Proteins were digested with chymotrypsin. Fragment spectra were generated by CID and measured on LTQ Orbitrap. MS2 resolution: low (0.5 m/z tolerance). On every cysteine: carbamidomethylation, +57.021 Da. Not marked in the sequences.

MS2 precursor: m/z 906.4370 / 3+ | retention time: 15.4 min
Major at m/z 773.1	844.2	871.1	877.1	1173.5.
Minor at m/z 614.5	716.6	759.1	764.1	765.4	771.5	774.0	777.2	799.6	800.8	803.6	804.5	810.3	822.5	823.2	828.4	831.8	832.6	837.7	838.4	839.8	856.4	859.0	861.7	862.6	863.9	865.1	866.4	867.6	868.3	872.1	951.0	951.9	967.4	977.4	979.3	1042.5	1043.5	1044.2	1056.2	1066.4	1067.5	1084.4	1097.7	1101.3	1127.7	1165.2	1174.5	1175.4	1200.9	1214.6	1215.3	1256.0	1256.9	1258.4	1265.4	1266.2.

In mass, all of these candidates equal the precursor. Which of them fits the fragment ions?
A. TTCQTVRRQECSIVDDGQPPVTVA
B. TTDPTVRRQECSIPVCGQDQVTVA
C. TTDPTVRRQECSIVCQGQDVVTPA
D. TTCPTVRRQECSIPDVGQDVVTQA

Chosen: B (TTDPTVRRQECSIPVCGQDQVTVA). b and y ions matched to peaks: 6 for A, 15 for B, 10 for C and 7 for D.

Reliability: secure
What each peak is:
716.6: b(12)++
773.1: b(13)++
810.3: b(21)+++
844.2: b(22)+++
871.1: b(15)++
877.1: b(23)+++
951.0: b(16)++
1165.2: b(20)++
1173.5: y(11)
1174.5: y(11) iso1
1214.6: b(21)++
1265.4: b(22)++